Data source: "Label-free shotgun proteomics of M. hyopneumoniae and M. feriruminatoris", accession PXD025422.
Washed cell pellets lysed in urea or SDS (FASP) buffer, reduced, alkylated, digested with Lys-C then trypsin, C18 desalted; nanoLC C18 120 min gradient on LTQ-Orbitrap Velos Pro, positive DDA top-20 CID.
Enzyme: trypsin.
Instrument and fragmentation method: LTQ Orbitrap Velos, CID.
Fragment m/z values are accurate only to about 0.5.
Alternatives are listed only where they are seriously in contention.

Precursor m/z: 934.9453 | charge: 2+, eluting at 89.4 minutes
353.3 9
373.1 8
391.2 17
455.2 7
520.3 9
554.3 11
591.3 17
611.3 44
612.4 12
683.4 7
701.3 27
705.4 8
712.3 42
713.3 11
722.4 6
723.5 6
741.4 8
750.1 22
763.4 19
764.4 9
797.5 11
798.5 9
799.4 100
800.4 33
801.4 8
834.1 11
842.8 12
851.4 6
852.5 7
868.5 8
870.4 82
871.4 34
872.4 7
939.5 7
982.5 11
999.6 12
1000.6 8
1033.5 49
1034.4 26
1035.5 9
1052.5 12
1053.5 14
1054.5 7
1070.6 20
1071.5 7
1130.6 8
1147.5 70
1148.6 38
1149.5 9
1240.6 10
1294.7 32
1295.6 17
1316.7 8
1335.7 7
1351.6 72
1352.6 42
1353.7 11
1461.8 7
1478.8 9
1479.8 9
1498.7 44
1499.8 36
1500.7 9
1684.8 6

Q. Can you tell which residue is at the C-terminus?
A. R, arginine.

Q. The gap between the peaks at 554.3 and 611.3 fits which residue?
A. Gap 57.0: glycine (G), residue mass 57.0.

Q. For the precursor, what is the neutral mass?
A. Applying (m/z − 1.00728) × 2 yields 1867.876 Da.

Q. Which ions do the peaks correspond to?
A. y7 799.4, y8 870.4, y12 1351.6, y10 1147.5, y9 1033.5, y5 611.3, y13 1498.7, y6 712.3, y12 13C 1352.6, y10 13C 1148.6, y13 13C 1499.8, y8 13C 871.4, y7 13C 800.4, y11 1294.7, y9 13C 1034.4, y13++ 750.1, b10 1070.6, y11 13C 1295.6, y3 391.2, b10-NH3 1053.5, b10-H2O 1052.5, b9 999.6, y15++ 842.8, y5 13C 612.4, b9-NH3 982.5, y6 13C 713.3, y15-H2O++ 834.1, y4 554.3, b12-H2O 1240.6, b14 13C 1479.8, b4-H2O 353.3, b14 1478.8, y3-H2O 373.1, b7-NH3 705.4, b9 13C 1000.6, y10-NH3 1130.6, b10-NH3 13C 1054.5, b14-NH3 1461.8, y8-H2O 852.5, b10 13C 1071.5, b7 722.4, y15 1684.8

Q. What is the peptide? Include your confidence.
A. AISVFGFNYASTGYSER - firm, 99%

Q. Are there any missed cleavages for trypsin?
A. Zero missed sites.